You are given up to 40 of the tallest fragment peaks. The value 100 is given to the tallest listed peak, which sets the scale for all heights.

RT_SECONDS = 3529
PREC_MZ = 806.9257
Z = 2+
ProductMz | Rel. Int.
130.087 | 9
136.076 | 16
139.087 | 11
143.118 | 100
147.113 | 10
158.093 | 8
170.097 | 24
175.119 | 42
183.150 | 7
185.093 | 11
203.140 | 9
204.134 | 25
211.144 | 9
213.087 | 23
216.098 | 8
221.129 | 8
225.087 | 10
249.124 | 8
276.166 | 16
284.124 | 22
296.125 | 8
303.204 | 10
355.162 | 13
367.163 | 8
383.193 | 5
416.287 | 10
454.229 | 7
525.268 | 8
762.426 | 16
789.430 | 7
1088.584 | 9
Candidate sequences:
#1 [+57.0215]-LPDAAATELEELVGK, probability 75%
#2 LPD[+57.0215]AAATELEELVGK, probability 15%
Localization is not certain.
Species: Equus caballus | Measured neutral mass: 1611.837 Da
What each peak is, assuming the first:
y1-NH3+ 130.087
a1+ 143.118
y1+ 147.113
PD-CO internal 185.093
y2+ 204.134
PD internal 213.087
PDA internal 284.124
y3+ 303.204
PDAA internal 355.162
b3+ 383.193
y4+ 416.287
b4+ 454.229
b5+ 525.268
y10+ 1088.584

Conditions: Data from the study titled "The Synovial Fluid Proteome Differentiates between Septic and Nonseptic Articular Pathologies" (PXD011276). Sampled organism(s): Equus caballus. Sample details: material: synovial fluid; health: healthy; collection: post mortem, abattoir; extract: ProteoMiner low-abundance protein enrichment, on-bead tryptic digest. Protease used: trypsin. For these measurements the instrument was Q Exactive.